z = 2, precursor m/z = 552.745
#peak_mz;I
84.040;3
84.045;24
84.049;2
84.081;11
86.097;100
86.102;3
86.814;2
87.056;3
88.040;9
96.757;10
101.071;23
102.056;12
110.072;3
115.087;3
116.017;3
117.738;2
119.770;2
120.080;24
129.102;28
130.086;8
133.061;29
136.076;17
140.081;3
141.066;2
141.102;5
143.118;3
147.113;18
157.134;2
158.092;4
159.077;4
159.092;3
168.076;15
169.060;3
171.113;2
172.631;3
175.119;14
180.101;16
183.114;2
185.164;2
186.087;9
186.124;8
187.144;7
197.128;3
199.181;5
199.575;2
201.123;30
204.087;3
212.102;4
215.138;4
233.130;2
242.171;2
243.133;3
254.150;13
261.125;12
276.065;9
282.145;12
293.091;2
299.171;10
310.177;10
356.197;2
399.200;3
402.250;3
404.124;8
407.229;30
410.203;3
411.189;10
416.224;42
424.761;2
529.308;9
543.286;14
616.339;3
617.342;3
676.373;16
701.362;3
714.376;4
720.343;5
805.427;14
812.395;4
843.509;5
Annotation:
- y1+, 147.113
- y2+, 310.177
- y3+, 407.229
- y5+, 701.362
- b2+, 276.065
- b3+, 404.124
- y1-H2O+, 129.102
- y1-NH3+, 130.086
- y6-NH3+, 812.395
- a1+, 88.040
- imm Q-NH3, 84.045
- imm K-NH3, 84.081
- imm Q, 101.071
- imm F, 120.080
- imm Y, 136.076
Peptide call: DC(cam)QFFPYK
Conf.: secure
PTMs: carbamidomethylation on C2; Elemental formula: C52H69N11O14S; Calculated mass: 1103.4746 Da; Explained intensity: 30%; Bonds covered: 5 of 7; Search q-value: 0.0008; Neutral mass: 1103.475 Da; Order not shown by the fragments: D1-C2
Looks chimeric with: QGIEFLPGSR/2 at m/z 552.30, with y1+ 175.119, b2+ 186.087, b3+ 299.171, y4+ 416.224, y5+ 529.308, y6+ 676.373

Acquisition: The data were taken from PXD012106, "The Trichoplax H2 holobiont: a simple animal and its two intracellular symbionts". Species sampled: Trichoplax sp. H2. The digesting enzyme was trypsin. Measured on Q Exactive (HCD).